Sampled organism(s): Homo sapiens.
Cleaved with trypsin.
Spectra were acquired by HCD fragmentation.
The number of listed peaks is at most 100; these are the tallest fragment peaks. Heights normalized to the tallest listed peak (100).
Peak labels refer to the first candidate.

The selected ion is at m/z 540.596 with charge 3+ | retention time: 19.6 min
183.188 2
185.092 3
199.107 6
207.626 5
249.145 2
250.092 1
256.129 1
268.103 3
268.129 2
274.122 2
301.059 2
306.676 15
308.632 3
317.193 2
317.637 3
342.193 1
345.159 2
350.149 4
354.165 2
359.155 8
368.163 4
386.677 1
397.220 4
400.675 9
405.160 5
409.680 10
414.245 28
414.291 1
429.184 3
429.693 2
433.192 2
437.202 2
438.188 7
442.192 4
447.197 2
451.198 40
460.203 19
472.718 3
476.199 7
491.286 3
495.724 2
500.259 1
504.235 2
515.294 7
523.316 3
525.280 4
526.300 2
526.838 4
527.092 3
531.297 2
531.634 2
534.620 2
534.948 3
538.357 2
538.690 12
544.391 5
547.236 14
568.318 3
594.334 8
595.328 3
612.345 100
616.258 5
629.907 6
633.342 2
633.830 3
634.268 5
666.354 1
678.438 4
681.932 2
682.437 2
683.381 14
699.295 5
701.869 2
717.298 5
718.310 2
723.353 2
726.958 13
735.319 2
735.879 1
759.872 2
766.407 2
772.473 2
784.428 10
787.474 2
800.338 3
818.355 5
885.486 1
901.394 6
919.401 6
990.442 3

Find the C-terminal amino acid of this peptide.
Arginine, i.e. R.

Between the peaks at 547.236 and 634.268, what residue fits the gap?
The interval measures 87.032 and matches serine (S), residue mass 87.032.

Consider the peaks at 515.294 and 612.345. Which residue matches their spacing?
Taking the difference yields 97.051, in agreement with proline (P), residue mass 97.053.

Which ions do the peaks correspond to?
199.107 = int PT, 207.626 = y4++, 249.145 = y5-H2O++, 250.092 = b2-H2O, 268.103 = b2, 274.122 = b5++, 306.676 = y6++, 308.632 = b6-H2O++, 317.193 = y3, 317.637 = b6++, 342.193 = y7++, 359.155 = b7-H2O++, 368.163 = b7++, 397.220 = y4-NH3, 405.160 = b3, 409.680 = b8-H2O++, 414.245 = y4, 460.203 = b9-H2O++, 476.199 = b4, 495.724 = b10-H2O++, 515.294 = y5, 547.236 = b5, 594.334 = y6-H2O, 612.345 = y6, 616.258 = b6-H2O, 634.268 = b6, 666.354 = y7-NH3, 683.381 = y7, 717.298 = b7-H2O, 735.319 = b7, 784.428 = y8, 818.355 = b8-H2O, 919.401 = b9-H2O, 990.442 = b10-H2O

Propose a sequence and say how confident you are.
1. [+43.0058]-SHHAASTTTAPTPAAR (confidence 90%)

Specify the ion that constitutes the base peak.
For m/z 612.345, the assignment is y6: the last 6 residues (PTPAAR), charge 1+.

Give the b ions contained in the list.
b2, b3, b4, b5, b6 and b7.

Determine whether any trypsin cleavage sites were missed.
None were missed.